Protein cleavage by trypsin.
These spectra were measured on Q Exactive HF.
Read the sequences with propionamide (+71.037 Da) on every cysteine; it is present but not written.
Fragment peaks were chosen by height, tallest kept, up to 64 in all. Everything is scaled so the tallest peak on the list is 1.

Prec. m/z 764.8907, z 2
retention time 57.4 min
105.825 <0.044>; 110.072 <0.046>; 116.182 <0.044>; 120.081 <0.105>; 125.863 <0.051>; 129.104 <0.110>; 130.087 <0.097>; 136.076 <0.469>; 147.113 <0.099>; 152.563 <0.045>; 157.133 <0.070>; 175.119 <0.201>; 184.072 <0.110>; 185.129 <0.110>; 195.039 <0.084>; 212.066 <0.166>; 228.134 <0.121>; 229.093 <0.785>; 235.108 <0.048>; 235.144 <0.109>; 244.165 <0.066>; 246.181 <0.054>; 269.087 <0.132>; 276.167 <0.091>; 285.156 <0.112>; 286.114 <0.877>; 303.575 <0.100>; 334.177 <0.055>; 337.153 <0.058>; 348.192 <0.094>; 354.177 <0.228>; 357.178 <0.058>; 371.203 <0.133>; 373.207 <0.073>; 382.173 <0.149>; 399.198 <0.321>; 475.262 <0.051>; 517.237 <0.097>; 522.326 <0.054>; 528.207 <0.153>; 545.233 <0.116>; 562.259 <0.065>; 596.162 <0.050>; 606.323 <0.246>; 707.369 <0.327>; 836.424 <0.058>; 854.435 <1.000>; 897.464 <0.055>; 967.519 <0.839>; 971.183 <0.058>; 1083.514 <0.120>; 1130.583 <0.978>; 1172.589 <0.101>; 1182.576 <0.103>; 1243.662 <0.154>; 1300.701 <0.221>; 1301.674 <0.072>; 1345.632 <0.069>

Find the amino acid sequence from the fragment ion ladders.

Taking the precursor at m/z 764.8907 with its charge of 2+, we get a neutral mass of 1527.767 Da.

y series | from C-terminus | start H2O + H+ (19.018):
y1 175.119: +156.101 = R
y 606.323: +431.204 = a gap of unknown composition
y 707.369: +101.046 = T
y 854.435: +147.066 = F
y 967.519: +113.084 = L/I
y 1130.583: +163.064 = Y
y 1243.662: +113.079 = L/I
How far from the last y ion to MH+? 285.11 = a gap of unknown composition

Take a proton (1.007) as the start and read the b series from the N-terminus:
b2 229.093: +228.086 = a gap (could be M + P, or N + N, in either order)
b3 286.114: +57.021 = G
b4 399.198: +113.084 = L/I
b5 562.259: +163.061 = Y

Partial sequence: [228.086]GLYLFT[431.204]R. L is written for L/I.

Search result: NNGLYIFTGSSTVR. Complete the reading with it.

228.086: NN, 228.086 by calculation
431.204: GSSTV, 431.202 by calculation
Its calculated mass is 1527.768 Da, and the precursor gives 1527.767.

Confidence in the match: very strong
Peak labels: immonium F 120.08 | immonium Y 136.08 | y1+ 175.12 | b2-NH3+ 212.07 | b2+ 229.09 | b3-NH3+ 269.09 | int. NGL 285.16 | b3+ 286.11 | int. GLY 334.18 | a4+ 371.20 | b4-NH3+ 382.17 | b4+ 399.20 | y9-H2O++ 475.26 | b5-NH3+ 545.23 | b5+ 562.26 | y6+ 606.32 | y7+ 707.37 | y8-H2O+ 836.42 | y8+ 854.44 | y9+ 967.52 | y10+ 1130.58 | y11+ 1243.66